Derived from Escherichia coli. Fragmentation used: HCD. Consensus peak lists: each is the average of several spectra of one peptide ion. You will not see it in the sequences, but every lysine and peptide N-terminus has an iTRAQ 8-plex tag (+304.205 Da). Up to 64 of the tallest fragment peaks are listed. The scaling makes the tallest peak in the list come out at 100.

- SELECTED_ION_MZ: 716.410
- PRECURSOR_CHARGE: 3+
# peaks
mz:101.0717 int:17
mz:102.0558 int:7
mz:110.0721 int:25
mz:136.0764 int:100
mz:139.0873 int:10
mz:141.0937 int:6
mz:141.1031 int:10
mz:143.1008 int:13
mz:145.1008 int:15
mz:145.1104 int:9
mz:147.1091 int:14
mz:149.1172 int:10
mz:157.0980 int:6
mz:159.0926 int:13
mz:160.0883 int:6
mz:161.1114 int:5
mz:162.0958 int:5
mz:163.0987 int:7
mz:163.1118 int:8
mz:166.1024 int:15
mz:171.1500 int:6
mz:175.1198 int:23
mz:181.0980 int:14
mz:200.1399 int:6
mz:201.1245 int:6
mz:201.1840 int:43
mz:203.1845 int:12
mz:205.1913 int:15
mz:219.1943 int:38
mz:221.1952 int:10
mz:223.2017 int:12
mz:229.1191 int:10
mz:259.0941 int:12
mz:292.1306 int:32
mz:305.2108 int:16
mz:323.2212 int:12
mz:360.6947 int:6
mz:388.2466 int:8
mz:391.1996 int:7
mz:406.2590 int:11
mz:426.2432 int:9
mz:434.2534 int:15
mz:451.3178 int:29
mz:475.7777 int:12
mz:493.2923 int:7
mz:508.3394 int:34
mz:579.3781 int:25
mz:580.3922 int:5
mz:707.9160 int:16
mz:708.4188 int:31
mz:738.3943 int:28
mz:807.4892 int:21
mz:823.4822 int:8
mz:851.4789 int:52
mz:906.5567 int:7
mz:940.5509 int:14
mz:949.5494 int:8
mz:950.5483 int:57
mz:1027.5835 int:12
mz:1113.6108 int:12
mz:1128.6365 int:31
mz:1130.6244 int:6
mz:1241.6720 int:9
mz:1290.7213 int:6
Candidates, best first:
1. TSSTGLVYQVVEAGK | secure, 99%
PTMs: only the fixed ones
Calculated mass: 2146.2095 Da
Bond coverage: 12 of 14
Fragment assignments: [(136.0764, "Imm-Y"), (950.5483, "b7"), (851.4789, "b6"), (508.3394, "y2"), (292.1306, "int. YQ"), (708.4188, "y4"), (451.3178, "y1"), (738.3943, "b5"), (579.3781, "y3"), (807.4892, "y5"), (101.0717, "Imm-Q"), (305.2108, "whole tag"), (1113.6108, "b8"), (406.2590, "b1"), (229.1191, "int. VE"), (1241.6720, "b9"), (823.4822, "a6"), (102.0558, "Imm-E"), (391.1996, "int. VYQ"), (493.2923, "b2"), (906.5567, "y6"), (201.1245, "int. VE-28")]